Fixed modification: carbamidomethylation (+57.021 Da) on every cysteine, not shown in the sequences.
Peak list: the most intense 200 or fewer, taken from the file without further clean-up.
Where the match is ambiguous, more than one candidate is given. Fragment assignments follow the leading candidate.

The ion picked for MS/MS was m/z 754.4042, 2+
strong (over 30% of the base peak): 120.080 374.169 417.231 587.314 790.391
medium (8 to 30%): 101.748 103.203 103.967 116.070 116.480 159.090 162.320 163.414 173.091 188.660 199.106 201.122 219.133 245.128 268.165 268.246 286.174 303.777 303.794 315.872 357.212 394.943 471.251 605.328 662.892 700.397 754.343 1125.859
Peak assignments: y2 +SI at 219.133, y4 +PT at 417.231, y7 +PFE at 790.391, b2 +TA at 173.091, b3 +L at 286.174, b4 +A at 357.212, b6 +TF at 605.328, y2-H2O at 201.122, b3-H2O at 268.165, b6-H2O at 587.314, b7-H2O at 700.397, int PT at 199.106, int PF at 245.128, int PFE at 374.169, imm. F at 120.080
Possible sequences:
- TALATFIPFEPTSI (99%)
PTMs: none | Chemical formula: C72H110N14O21 | Calculated monoisotopic mass: 1506.7970 Da | Error: -2.1 ppm | From protein: Heterogeneous nuclear ribonucleoprotein A1-like (LOC116292888, A0A6P8HM69) | Residues: 453-466 | Residues the ladder does not order: T1-A2, T5-F6, P8-E10, P11-T12, S13-I14

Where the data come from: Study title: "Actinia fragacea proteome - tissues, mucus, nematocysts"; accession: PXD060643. The sample material stems from Actinia fragacea. Sample details: extract: SDT buffer protein extract, trypsin digest. Enzyme used for proteolysis: trypsin. Instrument = Q Exactive HF; fragmentation = HCD.